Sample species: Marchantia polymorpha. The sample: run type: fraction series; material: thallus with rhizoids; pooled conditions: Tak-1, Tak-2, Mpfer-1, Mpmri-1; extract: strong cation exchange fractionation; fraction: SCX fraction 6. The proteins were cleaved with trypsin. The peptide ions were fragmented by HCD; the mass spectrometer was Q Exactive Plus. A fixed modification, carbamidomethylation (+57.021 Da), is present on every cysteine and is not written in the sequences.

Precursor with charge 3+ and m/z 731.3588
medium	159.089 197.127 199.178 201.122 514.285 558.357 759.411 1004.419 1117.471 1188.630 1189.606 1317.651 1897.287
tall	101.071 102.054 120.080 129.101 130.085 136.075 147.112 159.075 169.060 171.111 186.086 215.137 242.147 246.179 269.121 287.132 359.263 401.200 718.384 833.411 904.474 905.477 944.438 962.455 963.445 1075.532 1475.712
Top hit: GQTMEGISAELLEDCAQLVK
Estimated confidence: 99%
Mods: only the fixed ones; Theoretical neutral mass: 2191.0501 Da; Matched intensity: 71%; Cleavages seen: 13 of 19; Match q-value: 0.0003; Species: Marchantia polymorpha
Fragment annotation: 147.112: y1 | 246.179: y2 | 359.263: y3 | 558.357: y5 | 718.384: y6 | 833.411: y7 | 962.455: y8 | 1075.532: y9 | 1188.630: y10 | 1317.651: y11 | 1475.712: y13 | 186.086: b2 | 287.132: b3 | 1004.419: b10 | 129.101: y1-H2O | 130.085: y1-NH3 | 944.438: y8-H2O | 169.060: b2-NH3 | 269.121: b3-H2O | 159.075: internal-SA | 171.111: internal-GI | 201.122: internal-IS | 242.147: internal-QL | 401.200: internal-ISAE | 101.071: Imm-Q | 102.054: Imm-E